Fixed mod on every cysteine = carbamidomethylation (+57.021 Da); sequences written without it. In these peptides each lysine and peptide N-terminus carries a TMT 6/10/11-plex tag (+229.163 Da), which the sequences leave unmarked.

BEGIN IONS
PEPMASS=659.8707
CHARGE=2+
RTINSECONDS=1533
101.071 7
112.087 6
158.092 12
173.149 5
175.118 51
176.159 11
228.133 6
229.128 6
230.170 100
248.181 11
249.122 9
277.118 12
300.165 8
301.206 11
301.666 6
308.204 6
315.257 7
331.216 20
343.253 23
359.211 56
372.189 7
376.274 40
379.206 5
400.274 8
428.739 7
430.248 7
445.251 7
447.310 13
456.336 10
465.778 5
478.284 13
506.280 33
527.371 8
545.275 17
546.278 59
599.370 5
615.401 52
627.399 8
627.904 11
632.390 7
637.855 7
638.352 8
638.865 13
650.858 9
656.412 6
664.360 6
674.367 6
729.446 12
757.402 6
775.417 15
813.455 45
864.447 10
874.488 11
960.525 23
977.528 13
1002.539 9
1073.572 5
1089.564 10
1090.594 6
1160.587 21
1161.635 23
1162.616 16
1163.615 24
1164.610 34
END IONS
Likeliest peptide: EFPATVQAAR
Match probability: 0.99
Modified residues: only the fixed ones
Chemical formula: C56[13C]4H96N15[15N]O17
Precursor mass error: +1.9 ppm
Share of listed intensity explained: 43%
Bond coverage: 8 of 9
Protein match: Efflux RND transporter periplasmic adaptor subunit (DQK91_18555, A0A6P1ZBM2)
Protein positions: 62-71
Protein's organism: Oceanidesulfovibrio marinus
Observed mass: 1317.727 Da
Order taken from the database: P3-A4
Fragment ions: imm(Q) (101.07), imm(R-NH3) (112.09), y1-NH3 (158.09), y1 (175.12), y2-NH3 (229.13), intact tag (230.17), y3-NH3 (300.17), a1 (331.22), b1 (359.21), y4 (445.25), a2 (478.28), b2 (506.28), prec-H2O²⁺ (650.86), b4 (674.37), b5-H2O (757.40), b5 (775.42), y8 (813.46), b6 (874.49), y9 (960.53), b7 (1002.54), b8 (1073.57)

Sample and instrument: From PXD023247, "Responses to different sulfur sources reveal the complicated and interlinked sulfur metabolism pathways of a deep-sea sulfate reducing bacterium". This one is from Oceanidesulfovibrio marinus. The sample: run type: fraction series; strain: CS1; material: cells. Digestion protease: trypsin. For these measurements the instrument was Q Exactive Plus and fragmentation was done by HCD.